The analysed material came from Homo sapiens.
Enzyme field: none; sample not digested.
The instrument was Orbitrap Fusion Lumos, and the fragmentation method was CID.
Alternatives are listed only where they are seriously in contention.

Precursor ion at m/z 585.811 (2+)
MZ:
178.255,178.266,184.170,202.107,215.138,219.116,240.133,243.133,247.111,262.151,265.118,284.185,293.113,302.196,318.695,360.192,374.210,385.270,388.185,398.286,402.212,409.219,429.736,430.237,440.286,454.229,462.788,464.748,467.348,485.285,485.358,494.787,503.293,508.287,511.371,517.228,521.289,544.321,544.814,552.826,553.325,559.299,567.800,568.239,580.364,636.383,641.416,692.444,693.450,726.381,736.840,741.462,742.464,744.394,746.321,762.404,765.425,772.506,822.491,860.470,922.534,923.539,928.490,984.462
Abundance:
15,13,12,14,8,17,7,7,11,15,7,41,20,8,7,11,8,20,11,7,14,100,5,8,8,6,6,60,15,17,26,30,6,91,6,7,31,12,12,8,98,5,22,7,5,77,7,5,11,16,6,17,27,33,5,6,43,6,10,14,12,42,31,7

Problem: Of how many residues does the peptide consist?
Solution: Residue count: 9.

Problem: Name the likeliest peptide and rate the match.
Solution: ELYEKVFSR (confidence 0.99)

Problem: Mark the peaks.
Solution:
| m/z | ion |
|---|---|
| 409.219 | y3 |
| 508.287 | y4 |
| 636.383 | y5 |
| 464.748 | y7++ |
| 765.425 | y6 |
| 744.394 | b6-H2O |
| 521.289 | y8++ |
| 928.490 | y7 |
| 293.113 | YE internal |
| 262.151 | y2 |
| 388.185 | b3-H2O |
| 374.210 | y6-H2O++ |
| 215.138 | a2 |
| 517.228 | b4-H2O |
| 318.695 | y5++ |
| 243.133 | b2 |
| 265.118 | YE-CO internal |
| 762.404 | b6 |